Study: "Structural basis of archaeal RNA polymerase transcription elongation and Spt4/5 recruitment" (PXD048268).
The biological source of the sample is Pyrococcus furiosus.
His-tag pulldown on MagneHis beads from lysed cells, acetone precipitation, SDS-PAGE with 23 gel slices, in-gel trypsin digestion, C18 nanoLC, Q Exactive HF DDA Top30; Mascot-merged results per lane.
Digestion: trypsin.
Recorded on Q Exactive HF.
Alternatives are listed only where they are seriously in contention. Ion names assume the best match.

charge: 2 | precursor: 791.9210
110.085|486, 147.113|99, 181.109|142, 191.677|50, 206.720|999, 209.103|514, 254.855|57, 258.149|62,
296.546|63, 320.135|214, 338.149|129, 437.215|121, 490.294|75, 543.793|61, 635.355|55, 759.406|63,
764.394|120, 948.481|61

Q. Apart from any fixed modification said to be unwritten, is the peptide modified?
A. No, there is none to report.

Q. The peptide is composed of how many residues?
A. Number of residues: 14.

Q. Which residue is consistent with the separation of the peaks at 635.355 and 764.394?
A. Observed 129.039, residue mass 129.043, matched to glutamate (E).

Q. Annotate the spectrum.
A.
147.113 y1 +K
490.294 y4 +TLE
948.481 y8
209.103 b2 +HA
338.149 b3 +E
437.215 b4 +V
635.355 b6 +VV
764.394 b7 +E
258.149 y2-H2O
320.135 b3-H2O
181.109 a2

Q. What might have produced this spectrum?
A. HAEVVVETVETLEK (confident)

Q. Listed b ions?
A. b2, b3, b4, b6 and b7.

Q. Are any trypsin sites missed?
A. None.

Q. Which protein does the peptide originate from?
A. TIGR00153 family protein (PFDSM3638_05130, A0A5C0XS67), residues 19 to 32.